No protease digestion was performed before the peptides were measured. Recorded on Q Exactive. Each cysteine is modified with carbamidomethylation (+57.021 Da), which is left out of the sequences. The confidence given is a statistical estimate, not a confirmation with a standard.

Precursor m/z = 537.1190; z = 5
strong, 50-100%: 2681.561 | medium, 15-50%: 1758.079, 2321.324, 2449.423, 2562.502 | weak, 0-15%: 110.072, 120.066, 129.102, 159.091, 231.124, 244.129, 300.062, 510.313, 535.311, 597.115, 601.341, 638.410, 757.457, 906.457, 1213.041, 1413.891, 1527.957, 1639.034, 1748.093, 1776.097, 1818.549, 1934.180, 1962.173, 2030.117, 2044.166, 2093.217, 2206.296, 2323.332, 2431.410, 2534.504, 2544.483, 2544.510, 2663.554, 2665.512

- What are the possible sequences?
  ARGPKKHLKRVAAPKHWMLDKLT 99%

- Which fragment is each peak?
  110.07 imm. H | 120.07 y1 | 159.09 imm. W | 244.13 internal DK | 510.31 b5 | 638.41 b6 | 757.46 b7-H2O | 1413.89 b13 | 1639.03 b15 | 1748.09 a16 | 1758.08 b16-H2O | 1776.10 b16 | 1934.18 a17 | 1962.17 b17 | 2044.17 y17 | 2093.22 b18 | 2206.30 b19 | 2321.32 b20 | 2431.41 b21-H2O | 2449.42 b21 | 2534.50 a22 | 2544.51 b22-H2O | 2562.50 b22 | 2681.56 parent